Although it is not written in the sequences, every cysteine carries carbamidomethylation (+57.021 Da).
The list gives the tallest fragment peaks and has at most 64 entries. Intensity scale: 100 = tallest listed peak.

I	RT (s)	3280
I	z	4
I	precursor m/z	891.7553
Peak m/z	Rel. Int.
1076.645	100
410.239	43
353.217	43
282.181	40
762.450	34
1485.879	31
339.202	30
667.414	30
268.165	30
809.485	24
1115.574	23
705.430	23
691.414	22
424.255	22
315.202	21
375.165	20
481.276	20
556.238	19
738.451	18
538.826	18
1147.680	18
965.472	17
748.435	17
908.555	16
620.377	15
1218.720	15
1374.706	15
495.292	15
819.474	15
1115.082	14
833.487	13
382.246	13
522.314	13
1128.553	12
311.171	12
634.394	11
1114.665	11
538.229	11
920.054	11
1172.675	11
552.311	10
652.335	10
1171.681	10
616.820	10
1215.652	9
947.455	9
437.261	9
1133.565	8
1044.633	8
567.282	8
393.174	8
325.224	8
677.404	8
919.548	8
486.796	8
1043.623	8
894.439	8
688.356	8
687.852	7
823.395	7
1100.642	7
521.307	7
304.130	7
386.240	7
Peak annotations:
| m/z | ion |
|---|---|
| 315.202 | y3 +PAK |
| 386.240 | y4 +A |
| 667.414 | y7 +PLA |
| 738.451 | y8 +A |
| 809.485 | y9 +A |
| 908.555 | y10 +V |
| 1076.645 | y12 +PA |
| 538.826 | y12^2 |
| 1147.680 | y13 +A |
| 1218.720 | y14 +A |
| 1485.879 | y17 +PAV |
| 919.548 | y21^2 |
| 556.238 | b5 |
| 823.395 | b8 +PAV |
| 894.439 | b9 +A |
| 965.472 | b10 +A |
| 1133.565 | b12 +PA |
| 1374.706 | b15 +VAA |
| 538.229 | b5-18 |
| 947.455 | b10-18 |
| 268.165 | int. PAV |
| 282.181 | int. APL |
| 311.171 | int. AAPA |
| 339.202 | int. APAV |
| 353.217 | int. AAPL |
| 393.174 | int. AYSA |
| 410.239 | int. PAVAA |
| 521.307 | int. PLAAPA |
| 920.054 | y21^2 M+1 |
Proposed sequence: YAYSAPAVAAPAVAAPLAAPLAAPAVAAPAVAAPLAAPAK [90%]
Precursor mass error: +0.1 ppm | Bond coverage: 17 of 39 | Taxon: Nezara viridula | Order not fixed by the main ion series: Y1-A5, P6-V8, P11-A12, V13-A15, P16-A19, P20-A23, P24-V26, P29-A30, P34-A36, P38-K40

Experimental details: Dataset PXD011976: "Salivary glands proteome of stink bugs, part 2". Taxonomy: Nezara viridula. Sample conditions: material: salivary glands; sex and stage: mature female; extract: soluble protein extract, trypsin digest. Enzyme: trypsin. Instrument: Q Exactive Plus.